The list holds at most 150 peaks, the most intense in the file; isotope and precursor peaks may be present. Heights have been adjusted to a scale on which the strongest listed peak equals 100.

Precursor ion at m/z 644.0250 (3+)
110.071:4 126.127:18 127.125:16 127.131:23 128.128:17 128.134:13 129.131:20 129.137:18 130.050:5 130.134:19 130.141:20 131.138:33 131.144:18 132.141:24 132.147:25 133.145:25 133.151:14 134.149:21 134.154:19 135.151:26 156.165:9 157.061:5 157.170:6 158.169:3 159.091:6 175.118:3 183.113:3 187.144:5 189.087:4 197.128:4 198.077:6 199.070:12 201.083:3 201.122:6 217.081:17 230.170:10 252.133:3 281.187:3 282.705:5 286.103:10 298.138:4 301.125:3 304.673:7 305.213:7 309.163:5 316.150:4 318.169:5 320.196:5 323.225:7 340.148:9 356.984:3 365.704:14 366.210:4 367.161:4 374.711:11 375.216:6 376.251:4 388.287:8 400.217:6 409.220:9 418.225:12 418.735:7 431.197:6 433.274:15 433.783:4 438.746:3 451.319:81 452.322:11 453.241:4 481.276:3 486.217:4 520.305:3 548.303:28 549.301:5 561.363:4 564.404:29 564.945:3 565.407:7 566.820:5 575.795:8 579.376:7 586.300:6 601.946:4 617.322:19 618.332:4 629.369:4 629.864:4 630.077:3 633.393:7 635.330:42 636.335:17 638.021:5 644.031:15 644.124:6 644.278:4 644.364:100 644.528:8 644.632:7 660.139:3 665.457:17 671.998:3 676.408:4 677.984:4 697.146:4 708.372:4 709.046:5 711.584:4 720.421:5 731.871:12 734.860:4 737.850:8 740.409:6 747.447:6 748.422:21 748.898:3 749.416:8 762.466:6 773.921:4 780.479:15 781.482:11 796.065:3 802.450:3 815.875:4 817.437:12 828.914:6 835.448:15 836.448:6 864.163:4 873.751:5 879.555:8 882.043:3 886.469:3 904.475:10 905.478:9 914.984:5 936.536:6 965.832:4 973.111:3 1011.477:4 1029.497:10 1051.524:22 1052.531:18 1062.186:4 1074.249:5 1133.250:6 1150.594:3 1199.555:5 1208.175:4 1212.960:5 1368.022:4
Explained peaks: y1 (451.32), y2 (564.40), y2²⁺ (282.71), y3 (665.46), y4 (780.48), y5 (879.56), y11²⁺ (749.42), b1 (433.27), b2 (548.30), b3 (635.33), b4 (748.42), b5 (835.45), b7 (1051.52), b8 (1150.59), y4-H2O (762.47), y11-H2O²⁺ (740.41), b3-H2O (617.32), b5-H2O (817.44), b6-H2O (904.48), a2 (520.31), a4 (720.42), p-H2O³⁺ (638.02), p³⁺ (644.03), int(SL-H2O) (183.11), int(SE-CO) (189.09), int(SE-H2O) (199.07), int(SL) (201.12), int(SE) (217.08), int(DSL-H2O) (298.14), int(DSL) (316.15), tag ion (305.21), tag reporter (126.13), tag reporter (127.13), tag reporter (127.13), tag reporter (128.13), tag reporter (128.13), tag reporter (129.13), tag reporter (129.14), tag reporter (130.13), tag reporter (130.14), tag reporter (131.14), tag reporter (131.14), tag reporter (132.14), tag reporter (132.15), tag reporter (133.15), tag reporter (133.15), tag reporter (134.15), tag reporter (134.15), tag reporter (135.15), y1 iso1 (452.32), b2 iso1 (549.30), y2 iso1 (565.41), b3 iso1 (636.34), y4 iso1 (781.48), b5 iso1 (836.45), b6-H2O iso1 (905.48), b7 iso1 (1052.53)
Peptide candidates:
#1 [TMTpro]-QDSLSSEVDTLK[TMTpro] | 99%
Mods: a TMTpro tag on the N-terminus and a TMTpro tag on K12 | Calculated mass: 1929.0552 Da | Matched intensity: 61% | From protein: Golgin subfamily A member 3 (GOLGA3, Q08378) | Position in protein: 463-474 | Organism: Homo sapiens | Measured neutral mass: 1929.053 Da | Order taken from the database: S6-E7

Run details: In terms of species, the sample is from Homo sapiens. Recorded for this sample: run type: fraction series; material: spinal cord tissue; extract: high-pH reversed-phase peptide fraction; fraction: 56. Protein cleavage by trypsin. The measurements used Orbitrap Astral as the mass spectrometer and HCD for fragmentation.